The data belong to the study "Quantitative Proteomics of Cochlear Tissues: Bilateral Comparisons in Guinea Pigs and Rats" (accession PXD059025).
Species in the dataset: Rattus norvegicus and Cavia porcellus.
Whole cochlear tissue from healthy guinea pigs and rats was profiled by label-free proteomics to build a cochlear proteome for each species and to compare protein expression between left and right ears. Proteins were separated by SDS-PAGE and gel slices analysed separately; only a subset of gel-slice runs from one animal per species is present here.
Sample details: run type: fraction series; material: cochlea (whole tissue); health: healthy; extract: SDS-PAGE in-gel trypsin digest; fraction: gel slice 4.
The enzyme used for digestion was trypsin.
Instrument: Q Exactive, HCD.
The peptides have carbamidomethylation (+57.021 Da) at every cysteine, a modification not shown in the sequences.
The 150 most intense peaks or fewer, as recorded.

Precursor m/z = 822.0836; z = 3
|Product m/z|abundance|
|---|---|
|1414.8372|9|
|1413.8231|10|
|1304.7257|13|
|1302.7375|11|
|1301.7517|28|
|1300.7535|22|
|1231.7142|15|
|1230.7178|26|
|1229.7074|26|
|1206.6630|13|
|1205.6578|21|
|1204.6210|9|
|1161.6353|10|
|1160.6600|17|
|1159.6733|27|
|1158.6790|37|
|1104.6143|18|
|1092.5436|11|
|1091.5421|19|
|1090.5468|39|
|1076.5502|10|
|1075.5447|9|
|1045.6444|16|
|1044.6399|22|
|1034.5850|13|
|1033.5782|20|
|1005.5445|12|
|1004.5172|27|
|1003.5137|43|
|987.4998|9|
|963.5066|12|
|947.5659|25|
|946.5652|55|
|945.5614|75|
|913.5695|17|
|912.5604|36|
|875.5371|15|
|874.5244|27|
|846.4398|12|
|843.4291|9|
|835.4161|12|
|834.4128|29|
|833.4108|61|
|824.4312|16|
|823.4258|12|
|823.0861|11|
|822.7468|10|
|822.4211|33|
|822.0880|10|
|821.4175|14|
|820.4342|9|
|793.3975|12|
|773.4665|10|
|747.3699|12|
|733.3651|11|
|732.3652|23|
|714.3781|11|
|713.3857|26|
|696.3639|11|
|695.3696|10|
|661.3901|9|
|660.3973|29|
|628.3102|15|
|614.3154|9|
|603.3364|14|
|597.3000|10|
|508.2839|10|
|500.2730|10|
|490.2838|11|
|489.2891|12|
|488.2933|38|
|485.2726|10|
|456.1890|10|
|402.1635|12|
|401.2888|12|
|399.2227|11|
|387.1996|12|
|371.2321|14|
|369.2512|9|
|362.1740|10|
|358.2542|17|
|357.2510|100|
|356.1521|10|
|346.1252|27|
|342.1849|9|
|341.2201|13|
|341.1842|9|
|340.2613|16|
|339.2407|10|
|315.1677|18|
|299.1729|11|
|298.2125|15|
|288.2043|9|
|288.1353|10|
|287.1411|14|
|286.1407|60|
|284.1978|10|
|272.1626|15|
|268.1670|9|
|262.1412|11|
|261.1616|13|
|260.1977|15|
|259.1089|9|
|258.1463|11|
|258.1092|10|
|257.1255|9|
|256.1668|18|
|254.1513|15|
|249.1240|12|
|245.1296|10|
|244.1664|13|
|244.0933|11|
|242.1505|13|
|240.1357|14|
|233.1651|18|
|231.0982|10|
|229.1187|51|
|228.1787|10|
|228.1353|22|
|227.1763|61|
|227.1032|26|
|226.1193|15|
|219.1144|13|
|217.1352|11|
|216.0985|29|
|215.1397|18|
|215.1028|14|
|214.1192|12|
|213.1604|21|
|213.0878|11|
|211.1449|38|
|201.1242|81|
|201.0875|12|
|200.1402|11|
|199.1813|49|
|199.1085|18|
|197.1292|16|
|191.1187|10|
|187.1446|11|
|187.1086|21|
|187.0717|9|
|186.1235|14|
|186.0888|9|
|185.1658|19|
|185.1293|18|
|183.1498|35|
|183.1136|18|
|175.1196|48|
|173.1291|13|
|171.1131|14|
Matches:
#1 DLGITNVFSGAADLSGITEDMPLK (confident, 99%)
Modifications: none; Mass error: +3.5 ppm; Backbone bonds with an ion: 14 of 23; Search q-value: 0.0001; Protein: Serine proteinase inhibitor A3K (SERPINA3K, P22323); Protein positions: 321-344; Taxon: Cavia porcellus; Order taken from the database: D1-L2, F8-A11, A12-L14, G16-I17, E19-D20, L23-K24
Ions assigned: 201.1242 a(2) | 216.0985 int SGA | 229.1187 b(2) | 254.1513 int GIT-H2O | 258.1092 int AAD | 258.1463 a(3) | 260.1977 y(2) | 272.1626 int GIT | 284.1978 int LGI | 286.1407 b(3) | 287.1411 b(3) iso1 | 315.1677 int TNV | 339.2407 y(3)-H2O | 342.1849 int MPL | 346.1252 int TED | 357.2510 y(3) | 358.2542 y(3) iso1 | 371.2321 a(4) | 399.2227 b(4) | 488.2933 y(4) | 500.2730 b(5) | 614.3154 b(6) | 695.3696 b(7)-H2O | 696.3639 b(7)-NH3 | 713.3857 b(7) | 732.3652 y(6) | 733.3651 y(6) iso1 | 822.0880 precursor+++ | 833.4108 y(7) | 834.4128 y(7) iso1 | 835.4161 y(7) iso2 | 843.4291 b(8)-NH3 | 1003.5137 y(9) | 1004.5172 y(9) iso1 | 1075.5447 b(11) | 1076.5502 b(11) iso1 | 1090.5468 y(10) | 1091.5421 y(10) iso1 | 1092.5436 y(10) iso2
Probably co-isolated: LLLAANVATLGLLMAR (2+, m/z 820.51): 175.1196 y(1) | 227.1763 b(2) | 340.2613 b(3) | 490.2838 y(4) | 874.5244 y(8) | 945.5614 y(9) | 1229.7074 y(12) | 1413.8231 y(14)